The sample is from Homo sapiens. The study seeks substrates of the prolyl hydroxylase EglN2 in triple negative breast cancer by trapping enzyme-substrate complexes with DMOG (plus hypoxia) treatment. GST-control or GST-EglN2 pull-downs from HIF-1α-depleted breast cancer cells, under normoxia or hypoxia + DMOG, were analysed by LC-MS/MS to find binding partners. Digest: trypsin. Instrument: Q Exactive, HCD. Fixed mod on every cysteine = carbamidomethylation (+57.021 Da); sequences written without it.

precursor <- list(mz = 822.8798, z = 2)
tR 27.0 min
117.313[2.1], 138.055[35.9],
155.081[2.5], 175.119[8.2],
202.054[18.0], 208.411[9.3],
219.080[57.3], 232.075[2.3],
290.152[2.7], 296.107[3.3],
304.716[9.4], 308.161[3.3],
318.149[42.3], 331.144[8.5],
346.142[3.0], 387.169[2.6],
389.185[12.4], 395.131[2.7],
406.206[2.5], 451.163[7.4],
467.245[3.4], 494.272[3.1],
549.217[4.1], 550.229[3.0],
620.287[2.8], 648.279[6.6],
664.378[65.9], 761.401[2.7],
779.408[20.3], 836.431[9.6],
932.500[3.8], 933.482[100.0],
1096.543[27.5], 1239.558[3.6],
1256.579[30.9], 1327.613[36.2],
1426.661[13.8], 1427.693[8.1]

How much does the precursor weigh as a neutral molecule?
1643.745 Da, calculated as (m/z − 1.00728) × 2.

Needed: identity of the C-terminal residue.
Arginine [R].

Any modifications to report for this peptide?
Modified: yes (oxidation on M2 and deamidation on N9).

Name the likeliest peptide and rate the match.
1) AM(+15.99)VACYPGN(+0.98)GLGYVR - 99%

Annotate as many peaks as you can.
175.119 = y1, 494.272 = y4, 664.378 = y6, 779.408 = y7, 836.431 = y8, 933.482 = y9, 467.245 = y9(2+), 1096.543 = y10, 1256.579 = y11, 1327.613 = y12, 219.080 = b2, 318.149 = b3, 389.185 = b4, 549.217 = b5, 1239.558 = y11-17, 155.081 = b2-64, 648.279 = b6-64, 290.152 = a3, 232.075 = int AC, 331.144 = int VAC

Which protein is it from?
Prolyl hydroxylase EGLN2 (EGLN2, Q96KS0), residues 282 to 296.

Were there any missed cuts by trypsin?
Missed sites: 0.

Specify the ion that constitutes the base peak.
The peak at m/z 933.482 is y9: the last 9 residues (PGNGLGYVR), charge 1+.

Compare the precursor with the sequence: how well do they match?
Calc. m/z 822.8791, error +0.9 ppm.